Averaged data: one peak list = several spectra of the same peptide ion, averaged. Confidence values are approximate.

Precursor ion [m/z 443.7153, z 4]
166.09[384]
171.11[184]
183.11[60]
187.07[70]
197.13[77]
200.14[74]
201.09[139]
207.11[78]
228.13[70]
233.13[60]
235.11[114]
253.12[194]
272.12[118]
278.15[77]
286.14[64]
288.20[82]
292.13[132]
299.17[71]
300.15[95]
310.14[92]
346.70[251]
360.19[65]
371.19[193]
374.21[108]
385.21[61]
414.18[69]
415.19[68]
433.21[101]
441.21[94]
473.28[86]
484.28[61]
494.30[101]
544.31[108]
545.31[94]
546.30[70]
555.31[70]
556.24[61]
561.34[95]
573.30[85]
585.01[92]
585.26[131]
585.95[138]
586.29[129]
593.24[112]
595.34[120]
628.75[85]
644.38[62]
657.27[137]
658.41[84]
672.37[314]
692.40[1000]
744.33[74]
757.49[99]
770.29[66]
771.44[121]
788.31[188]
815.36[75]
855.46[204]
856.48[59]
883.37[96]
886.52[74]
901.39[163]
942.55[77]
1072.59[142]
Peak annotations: 286.14: internal PTS | 346.70: y6^2+ | 374.21: internal LYP | 414.18: internal PGMQ | 433.21: internal PTSF | 494.30: y4 | 546.30: internal PTSFL | 595.34: y5 | 657.27: b7 | 692.40: y6 | 855.46: y7 | 856.48: y7 iso1
Call: GGPGMQEM(+15.99)LYPTSFLK (leaning); or GGPGM(+15.99)QEMLYPTSFLK (doubtful)
Source protein: Dihydroxy-acid dehydratase (ilvD, P05791) | Protein positions: 485-500

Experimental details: Material from Escherichia coli was analysed. The fragmentation method was HCD.